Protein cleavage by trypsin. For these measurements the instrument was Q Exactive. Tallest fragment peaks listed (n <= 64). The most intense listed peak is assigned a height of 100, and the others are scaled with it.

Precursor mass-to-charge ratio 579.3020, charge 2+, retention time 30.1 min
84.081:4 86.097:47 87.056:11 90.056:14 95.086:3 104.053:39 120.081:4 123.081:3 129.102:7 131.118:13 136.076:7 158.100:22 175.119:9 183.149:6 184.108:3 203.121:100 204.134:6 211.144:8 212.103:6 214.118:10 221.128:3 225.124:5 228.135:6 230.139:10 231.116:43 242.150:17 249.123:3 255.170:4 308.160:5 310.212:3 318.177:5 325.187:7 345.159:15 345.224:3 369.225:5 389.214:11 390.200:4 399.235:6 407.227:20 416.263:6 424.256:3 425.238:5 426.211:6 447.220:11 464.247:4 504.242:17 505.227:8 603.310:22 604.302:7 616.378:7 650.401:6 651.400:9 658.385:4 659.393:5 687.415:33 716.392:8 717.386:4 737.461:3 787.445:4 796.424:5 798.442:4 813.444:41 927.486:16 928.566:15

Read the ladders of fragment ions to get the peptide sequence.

The precursor sits at m/z 579.3020 with charge 2+, so the neutral mass is 1156.589 Da.

y series (read from the C-terminus; start 19.018, water plus a proton):
y2 204.134: +185.116 = possibly G + K (order not shown)
y3 318.177: +114.043 = N
y4 389.214: +71.037 = A
y5 504.242: +115.028 = D
y6 603.310: +99.068 = V
y7 716.392: +113.082 = L/I
y8 813.444: +97.052 = P
y9 927.486: +114.042 = N
Interval from the last y ion to the full peptide (MH+): 230.11 = possibly M + V (order not shown)

We read the b series from the N-terminus, starting from a proton (1.007):
b2 231.116: +230.109 = possibly E + T, or M + V (order not shown)
b3 345.159: +114.043 = N

These steps get as far as [gap 230.109]NPLVDAN[gap 185.116], leaving the gaps open. Leu and Ile weigh the same, so both are written L.

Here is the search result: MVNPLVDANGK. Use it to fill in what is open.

- MV: calculated 230.109, observed 230.109
- GK: calculated 185.116, observed 185.116
Its calculated mass is 1156.591 Da, and the precursor gives 1156.589.

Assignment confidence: 99%
Ions assigned: y2 at 204.134; y3 at 318.177; y4 at 389.214; y5 at 504.242; y6 at 603.310; y7 at 716.392; y8 at 813.444; y8(2+) at 407.227; y9 at 927.486; y9(2+) at 464.247; b2 at 231.116; b3 at 345.159; y1-H2O at 129.102; y8-NH3 at 796.424; a2 at 203.121; int PL-CO at 183.149; int NP-CO at 184.108; int PL at 211.144; int NP at 212.103; int VN at 214.118; int PLV at 310.212; int NPL at 325.187; int VNPL at 424.256; int PLVD at 425.238; immonium K-NH3 at 84.081; immonium L/I at 86.097; immonium N at 87.056; immonium M at 104.053